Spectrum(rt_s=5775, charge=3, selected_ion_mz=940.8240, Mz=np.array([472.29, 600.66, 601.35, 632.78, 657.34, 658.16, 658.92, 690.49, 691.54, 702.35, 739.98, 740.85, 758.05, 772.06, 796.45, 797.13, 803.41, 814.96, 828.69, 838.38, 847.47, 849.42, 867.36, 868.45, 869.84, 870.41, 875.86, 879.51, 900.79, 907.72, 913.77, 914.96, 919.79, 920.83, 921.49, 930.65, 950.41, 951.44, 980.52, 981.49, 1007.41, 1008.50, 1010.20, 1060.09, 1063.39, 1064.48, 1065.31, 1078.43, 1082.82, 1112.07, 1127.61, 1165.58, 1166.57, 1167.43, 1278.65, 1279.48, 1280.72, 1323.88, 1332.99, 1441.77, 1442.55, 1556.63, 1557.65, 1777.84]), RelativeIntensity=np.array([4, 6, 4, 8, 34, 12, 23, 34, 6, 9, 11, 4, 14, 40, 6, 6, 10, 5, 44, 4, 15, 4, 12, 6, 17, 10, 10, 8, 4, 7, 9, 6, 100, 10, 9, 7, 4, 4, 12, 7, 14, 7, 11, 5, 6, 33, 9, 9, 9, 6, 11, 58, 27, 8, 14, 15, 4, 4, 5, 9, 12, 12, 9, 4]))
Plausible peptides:
* [TMT6plex]-ELGQPIIM[Oxidation]HDYITGGFTANTGLAR [99%]
Error: +0.8 ppm
Share of listed intensity explained: 60%
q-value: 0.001
From protein: Ribulose bisphosphate carboxylase large chain (rbcL, A5CKB9)
Residues: 251-274
Neutral mass: 2819.450 Da
Residues the ladder does not order: E1-L2, G3-Q4, P5-I6, A18-A23
Interpreted peaks:
472.29,b2
632.78,b9^2+
657.34,b4
658.16,b4 isotope
690.49,b10^2+
702.35,y7
772.06,b11^2+
803.41,y8
828.69,b12^2+
838.38,y16-H2O^2+
847.47,y16^2+
849.42,b6-H2O
867.36,b6
868.45,b6 isotope
869.84,b13-H2O^2+
907.72,b14^2+
950.41,y9
980.52,b7
981.49,b7 isotope
1007.41,y10
1008.50,y10 isotope
1060.09,b17^2+
1064.48,y11
1065.31,y11 isotope
1082.82,y20^2+
1127.61,b8
1165.58,y12
1166.57,y12 isotope
1278.65,y13
1323.88,b23^2+
1441.77,y14
1556.63,y15
1557.65,y15 isotope

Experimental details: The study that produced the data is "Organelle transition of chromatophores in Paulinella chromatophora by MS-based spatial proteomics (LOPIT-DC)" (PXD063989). Species sampled: Paulinella chromatophora. Sample details: material: cells; channels: 10 differential centrifugation fractions plus whole cell lysate. For digestion, trypsin was used. Precursors were fragmented using CID; instrument: Orbitrap Fusion Lumos. Low-resolution MS/MS; allow 0.5 m/z on fragment masses.